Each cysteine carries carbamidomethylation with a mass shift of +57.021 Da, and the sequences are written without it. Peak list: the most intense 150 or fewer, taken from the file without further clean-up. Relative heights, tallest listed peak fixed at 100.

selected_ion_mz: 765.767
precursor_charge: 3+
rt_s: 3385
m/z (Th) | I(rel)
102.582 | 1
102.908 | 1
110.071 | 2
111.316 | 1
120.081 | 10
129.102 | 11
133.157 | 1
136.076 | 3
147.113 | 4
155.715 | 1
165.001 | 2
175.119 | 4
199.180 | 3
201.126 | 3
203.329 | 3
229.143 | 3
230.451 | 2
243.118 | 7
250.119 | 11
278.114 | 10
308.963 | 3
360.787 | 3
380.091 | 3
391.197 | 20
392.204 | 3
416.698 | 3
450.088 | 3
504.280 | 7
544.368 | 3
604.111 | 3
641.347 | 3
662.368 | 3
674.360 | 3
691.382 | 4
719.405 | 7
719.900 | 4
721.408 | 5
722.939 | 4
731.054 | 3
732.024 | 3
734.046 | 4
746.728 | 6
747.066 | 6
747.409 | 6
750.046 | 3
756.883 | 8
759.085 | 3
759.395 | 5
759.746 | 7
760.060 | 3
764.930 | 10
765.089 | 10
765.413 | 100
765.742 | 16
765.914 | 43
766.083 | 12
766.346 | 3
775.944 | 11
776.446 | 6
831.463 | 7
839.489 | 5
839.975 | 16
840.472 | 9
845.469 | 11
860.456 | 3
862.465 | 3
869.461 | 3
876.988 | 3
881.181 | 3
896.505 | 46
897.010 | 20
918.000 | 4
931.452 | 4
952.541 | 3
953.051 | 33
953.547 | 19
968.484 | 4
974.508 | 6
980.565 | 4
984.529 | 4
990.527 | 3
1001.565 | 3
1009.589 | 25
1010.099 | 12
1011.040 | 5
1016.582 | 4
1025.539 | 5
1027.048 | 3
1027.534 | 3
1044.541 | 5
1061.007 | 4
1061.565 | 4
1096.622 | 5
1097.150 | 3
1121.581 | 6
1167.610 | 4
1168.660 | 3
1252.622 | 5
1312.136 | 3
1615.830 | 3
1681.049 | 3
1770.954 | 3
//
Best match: NYLIIQITEVQHAIDQLKR
Match confidence: highly likely
Theoretical neutral mass: 2294.2747 Da
Share of listed intensity explained: 37%
Cleavages seen: 9 of 18
Precursor neutral mass: 2294.279 Da
Ions assigned:
  110.071 imm(H)
  136.076 imm(Y)
  175.119 y1
  250.119 a2
  278.114 b2
  391.197 b3
  392.204 b3 iso1
  504.280 b4
  544.368 y4
  719.405 y12(2+)
  719.900 y12(2+) iso1
  775.944 y13(2+)
  776.446 y13(2+) iso1
  831.463 y14-NH3(2+)
  839.975 y14(2+)
  840.472 y14(2+) iso1
  896.505 y15(2+)
  897.010 y15(2+) iso1
  953.051 y16(2+)
  953.547 y16(2+) iso1
  980.565 y8
  1009.589 y17(2+)
  1010.099 y17(2+) iso1

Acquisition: Experimental condition: run type: standard. Fragmentation mode: HCD. No biological sample was used; the peptides were synthesised.